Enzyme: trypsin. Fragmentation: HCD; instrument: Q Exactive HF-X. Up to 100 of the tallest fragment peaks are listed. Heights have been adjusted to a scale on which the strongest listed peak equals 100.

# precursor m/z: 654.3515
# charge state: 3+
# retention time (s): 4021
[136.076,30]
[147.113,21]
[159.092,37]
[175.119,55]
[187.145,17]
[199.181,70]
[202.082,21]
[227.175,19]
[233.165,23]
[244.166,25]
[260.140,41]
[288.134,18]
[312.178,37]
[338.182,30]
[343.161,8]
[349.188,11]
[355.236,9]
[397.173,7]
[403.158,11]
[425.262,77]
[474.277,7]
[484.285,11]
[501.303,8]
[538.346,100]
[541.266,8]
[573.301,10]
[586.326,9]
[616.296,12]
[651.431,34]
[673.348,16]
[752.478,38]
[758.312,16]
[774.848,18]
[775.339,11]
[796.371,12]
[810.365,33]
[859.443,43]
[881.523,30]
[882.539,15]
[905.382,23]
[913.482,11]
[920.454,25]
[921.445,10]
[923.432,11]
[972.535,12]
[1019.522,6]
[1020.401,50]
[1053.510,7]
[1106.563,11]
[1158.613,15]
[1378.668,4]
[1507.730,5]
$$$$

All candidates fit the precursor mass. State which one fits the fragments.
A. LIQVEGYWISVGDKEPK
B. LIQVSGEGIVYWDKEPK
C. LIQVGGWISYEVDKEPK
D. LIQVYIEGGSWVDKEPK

Pick A, LIQVEGYWISVGDKEPK.

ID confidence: secure, 99%
Peak annotations: {"imm(Y)": 136.076, "y1": 147.113, "imm(W)": 159.092, "a2": 199.181, "b2": 227.175, "y2": 244.166, "b3": 355.236, "y4": 501.303, "y6": 673.348, "y8": 859.443, "y9": 972.535, "y10": 1158.613, "y13": 1507.730}
Probably mixed in: TWDFSMSDYR [z=2] - y1 175.119, b2 288.134, y2 338.182, b3 403.158, y6 758.312, y7 905.382, y8 1020.401